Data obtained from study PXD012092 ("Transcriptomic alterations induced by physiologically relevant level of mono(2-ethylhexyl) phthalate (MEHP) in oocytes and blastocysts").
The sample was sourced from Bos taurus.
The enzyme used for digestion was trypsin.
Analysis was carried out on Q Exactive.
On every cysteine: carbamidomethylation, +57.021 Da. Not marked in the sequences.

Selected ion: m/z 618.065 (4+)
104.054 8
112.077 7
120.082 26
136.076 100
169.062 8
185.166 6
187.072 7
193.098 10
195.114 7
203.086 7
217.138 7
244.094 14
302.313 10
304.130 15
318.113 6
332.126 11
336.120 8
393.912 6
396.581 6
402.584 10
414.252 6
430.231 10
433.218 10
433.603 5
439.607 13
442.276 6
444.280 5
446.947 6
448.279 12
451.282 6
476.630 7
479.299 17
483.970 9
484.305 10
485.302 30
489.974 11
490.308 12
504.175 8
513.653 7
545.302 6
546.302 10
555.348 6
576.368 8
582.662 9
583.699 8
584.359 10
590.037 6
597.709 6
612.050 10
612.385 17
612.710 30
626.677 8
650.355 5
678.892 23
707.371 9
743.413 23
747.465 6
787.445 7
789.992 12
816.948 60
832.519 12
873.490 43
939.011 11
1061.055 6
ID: EGYGDAMLFEGLRKDQLLSNGR
Reliability: probable
Monoisotopic mass: 2468.2118 Da; Intensity explained: 50%; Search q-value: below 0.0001; From protein: Protein-arginine deiminase (PADI6, A0AAA9TGP5); Position in protein: 514-535; Taxon: Bos taurus; Neutral mass: 2468.231 Da
Annotated peaks: y4 = 433.218; y5 = 546.302; y7 = 787.445; y12++ = 678.892; y13++ = 743.413; y14++ = 816.948; y15++ = 873.490; y15+++ = 582.662; y16++ = 939.011; y19+++ = 707.371; b2 = 187.072; b2-H2O = 169.062; b3-H2O = 332.126; b5-H2O = 504.175; int. AM = 203.086; int. DQ = 244.094; int. DAM = 318.113; int. YGD = 336.120; imm. M = 104.054; imm. F = 120.082; imm. Y = 136.076